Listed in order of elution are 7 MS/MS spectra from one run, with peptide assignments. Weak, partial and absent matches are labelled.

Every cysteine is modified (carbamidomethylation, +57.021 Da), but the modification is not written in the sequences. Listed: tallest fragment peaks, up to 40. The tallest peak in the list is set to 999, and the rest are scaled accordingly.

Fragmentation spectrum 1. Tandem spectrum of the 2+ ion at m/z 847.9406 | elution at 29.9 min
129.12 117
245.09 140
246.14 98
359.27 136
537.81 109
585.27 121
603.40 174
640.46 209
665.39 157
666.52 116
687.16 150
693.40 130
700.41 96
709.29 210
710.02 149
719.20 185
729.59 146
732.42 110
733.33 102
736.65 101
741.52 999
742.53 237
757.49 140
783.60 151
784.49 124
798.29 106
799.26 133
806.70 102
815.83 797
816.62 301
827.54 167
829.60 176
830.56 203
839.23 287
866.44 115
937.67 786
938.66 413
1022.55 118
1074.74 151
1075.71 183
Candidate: GTVSQM[Oxidation]HPLSPALSPR via the M+1 peak (80%)
Observed mass: 1693.867 Da (M+1 peak)
What each peak is:
359.27,y(3)
537.81,y(10)(2+)
603.40,b(6)-NH3
640.46,y(6)
719.20,y(13)(2+)
757.49,b(7)
937.67,y(9)
938.66,y(9) isotope
1074.74,y(10)

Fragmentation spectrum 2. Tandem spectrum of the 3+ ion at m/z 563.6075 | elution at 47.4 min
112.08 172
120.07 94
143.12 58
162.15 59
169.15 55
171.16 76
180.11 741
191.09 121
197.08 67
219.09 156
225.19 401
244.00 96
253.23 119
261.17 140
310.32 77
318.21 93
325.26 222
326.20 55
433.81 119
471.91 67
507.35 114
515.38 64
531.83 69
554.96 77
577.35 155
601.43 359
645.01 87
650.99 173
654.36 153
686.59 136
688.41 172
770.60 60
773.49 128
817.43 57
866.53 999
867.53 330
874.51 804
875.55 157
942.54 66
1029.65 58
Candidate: AFVAVGDSN[Deamidated]GHCGLGVK (80%)
Observed mass: 1687.801 Da
What each peak is:
120.07,F immonium
191.09,a(2)
219.09,b(2)
318.21,b(3)
471.91,y(9)(2+)
515.38,y(10)(2+)
601.43,y(12)(2+)
650.99,y(13)(2+)
686.59,y(14)(2+)
770.60,y(7)
942.54,y(9)
1029.65,y(10)

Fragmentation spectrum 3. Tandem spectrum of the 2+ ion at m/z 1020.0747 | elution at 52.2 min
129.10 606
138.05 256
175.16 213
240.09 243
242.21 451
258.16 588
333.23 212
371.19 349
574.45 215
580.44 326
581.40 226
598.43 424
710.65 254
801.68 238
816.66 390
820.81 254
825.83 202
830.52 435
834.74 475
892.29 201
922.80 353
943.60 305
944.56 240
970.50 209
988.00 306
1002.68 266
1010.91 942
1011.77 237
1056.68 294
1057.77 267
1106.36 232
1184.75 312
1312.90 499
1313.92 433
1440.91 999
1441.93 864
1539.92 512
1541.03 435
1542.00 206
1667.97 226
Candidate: EQIKVQQQIIQQQLSAR via the M+1 peak (99%)
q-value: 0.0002
From protein: Alveolin domain containing intermediate filament IMC1 (ALV1, A0A125YFV7)
Taxon: Toxoplasma gondii
Observed mass: 2038.135 Da (M+1 peak)
What each peak is:
175.16,y(1)
240.09,b(2)-H2O
258.16,b(2)
333.23,y(3)
371.19,b(3)
574.45,y(5)
580.44,b(5)-H2O
598.43,b(5)
825.83,y(14)-H2O(2+)
830.52,y(7)
834.74,y(14)(2+)
943.60,y(8)
1010.91,parent-H2O(2+)
1056.68,y(9)
1184.75,y(10)
1312.90,y(11)
1313.92,y(11) isotope
1440.91,y(12)
1441.93,y(12) isotope
1539.92,y(13)
1541.03,y(13) isotope
1667.97,y(14)

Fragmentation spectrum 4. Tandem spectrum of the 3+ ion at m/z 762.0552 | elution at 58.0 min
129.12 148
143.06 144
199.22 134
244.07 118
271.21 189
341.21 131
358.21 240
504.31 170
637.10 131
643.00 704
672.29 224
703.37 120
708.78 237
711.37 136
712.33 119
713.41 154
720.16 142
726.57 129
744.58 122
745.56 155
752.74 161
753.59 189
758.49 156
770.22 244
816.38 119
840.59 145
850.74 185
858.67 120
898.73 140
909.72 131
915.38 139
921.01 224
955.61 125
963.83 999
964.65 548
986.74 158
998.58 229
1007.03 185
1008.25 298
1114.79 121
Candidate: AAQSPENNEEVQQLKIDLEK via the M+1 peak (99%)
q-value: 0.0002
From protein: Kinesin heavy chain, putative (TGME49_273560, A0A125YU28)
Taxon: Toxoplasma gondii
Observed mass: 2283.144 Da (M+1 peak)
What each peak is:
129.12,y(1)-H2O
143.06,b(2)
271.21,b(3)
341.21,b(4)-NH3
358.21,b(4)
504.31,y(4)
643.00,y(16)(3+)
713.41,b(13)(2+)
745.56,y(6)
770.22,b(14)(2+)
840.59,y(7)-H2O
850.74,y(14)(2+)
858.67,y(7)
915.38,y(15)(2+)
963.83,y(16)(2+)
986.74,y(8)
1007.03,y(17)(2+)
1114.79,y(9)

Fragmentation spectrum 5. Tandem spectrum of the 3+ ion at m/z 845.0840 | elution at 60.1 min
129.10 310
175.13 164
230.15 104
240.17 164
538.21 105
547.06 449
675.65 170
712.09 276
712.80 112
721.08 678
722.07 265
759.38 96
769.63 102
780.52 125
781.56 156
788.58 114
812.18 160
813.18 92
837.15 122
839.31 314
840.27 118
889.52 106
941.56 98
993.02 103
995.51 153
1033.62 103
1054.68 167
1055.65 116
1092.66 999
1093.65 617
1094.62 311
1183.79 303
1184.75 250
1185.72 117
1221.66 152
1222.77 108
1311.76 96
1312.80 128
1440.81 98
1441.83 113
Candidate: VPYRDYFLEKEPSQCQAFVR via the M+1 peak (90%)
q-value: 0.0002
From protein: B-box zinc finger domain-containing protein (TGME49_271880, S8EYN4)
Taxon: Toxoplasma gondii
Observed mass: 2532.230 Da (M+1 peak)
What each peak is:
175.13,y(1)
547.06,y(9)(2+)
675.65,y(11)(2+)
712.09,b(11)-H2O(2+)
721.08,b(11)(2+)
769.63,b(12)(2+)
780.52,y(6)
812.18,y(19)(3+)
941.56,b(7)
995.51,y(8)
1054.68,b(8)
1055.65,b(8) isotope
1092.66,y(9)
1093.65,y(9) isotope
1183.79,b(9)
1184.75,b(9) isotope
1221.66,y(10)
1222.77,y(10) isotope
1311.76,b(10)
1440.81,b(11)

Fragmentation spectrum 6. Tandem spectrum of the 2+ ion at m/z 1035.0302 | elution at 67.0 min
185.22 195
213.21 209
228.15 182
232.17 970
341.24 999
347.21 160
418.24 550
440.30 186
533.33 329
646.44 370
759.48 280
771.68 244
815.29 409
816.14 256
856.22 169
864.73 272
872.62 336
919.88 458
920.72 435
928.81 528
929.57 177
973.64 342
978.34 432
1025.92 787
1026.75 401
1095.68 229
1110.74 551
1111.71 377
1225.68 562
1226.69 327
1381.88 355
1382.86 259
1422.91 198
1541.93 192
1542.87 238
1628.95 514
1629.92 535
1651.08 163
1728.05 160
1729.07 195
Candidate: IVQVSCGVDHTLLLDADGR via the M+1 peak (99%)
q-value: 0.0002
From protein: Myosin H (TGME49_243250, A0A125YQD4)
Taxon: Toxoplasma gondii
Observed mass: 2068.046 Da (M+1 peak)
What each peak is:
185.22,a(2)
213.21,b(2)
232.17,y(2)
341.24,b(3)
347.21,y(3)
418.24,y(4)
440.30,b(4)
533.33,y(5)
646.44,y(6)
759.48,y(7)
771.68,y(14)(2+)
815.29,y(15)(2+)
864.73,y(16)(2+)
872.62,y(8)
928.81,y(17)(2+)
973.64,y(9)
978.34,y(18)(2+)
1025.92,parent-H2O(2+)
1095.68,b(10)
1110.74,y(10)
1111.71,y(10) isotope
1225.68,y(11)
1226.69,y(11) isotope
1381.88,y(13)
1382.86,y(13) isotope
1422.91,b(13)
1541.93,y(14)
1628.95,y(15)
1629.92,y(15) isotope
1651.08,b(15)
1728.05,y(16)
1729.07,y(16) isotope

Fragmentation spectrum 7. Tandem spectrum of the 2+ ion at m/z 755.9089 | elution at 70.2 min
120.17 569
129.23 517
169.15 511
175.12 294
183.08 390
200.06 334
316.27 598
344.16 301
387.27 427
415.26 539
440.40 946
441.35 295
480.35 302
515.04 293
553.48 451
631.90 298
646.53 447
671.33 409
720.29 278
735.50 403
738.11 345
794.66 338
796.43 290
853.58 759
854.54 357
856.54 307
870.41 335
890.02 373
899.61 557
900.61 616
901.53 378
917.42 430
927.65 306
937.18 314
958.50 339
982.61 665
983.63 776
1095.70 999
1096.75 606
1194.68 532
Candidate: APFVLEGNEIPAPR via the M+1 peak (99%)
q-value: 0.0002
From protein: Peptidase M16 middle/third domain-containing protein (TGME49_314850, S8GBT0)
Taxon: Toxoplasma gondii
Observed mass: 1509.803 Da (M+1 peak)
What each peak is:
120.17,F immonium
169.15,b(2)
175.12,y(1)
316.27,b(3)
415.26,b(4)
440.40,y(4)
441.35,y(4) isotope
553.48,y(5)
720.29,y(13)(2+)
796.43,y(7)
853.58,y(8)
854.54,y(8) isotope
982.61,y(9)
1095.70,y(10)
1096.75,y(10) isotope
1194.68,y(11)

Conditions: This sample is of Toxoplasma gondii origin. Protein digestion was performed with trypsin. The experiment used Orbitrap Eclipse as its mass spectrometer. The fragment scans are low resolution (about ±0.5 m/z).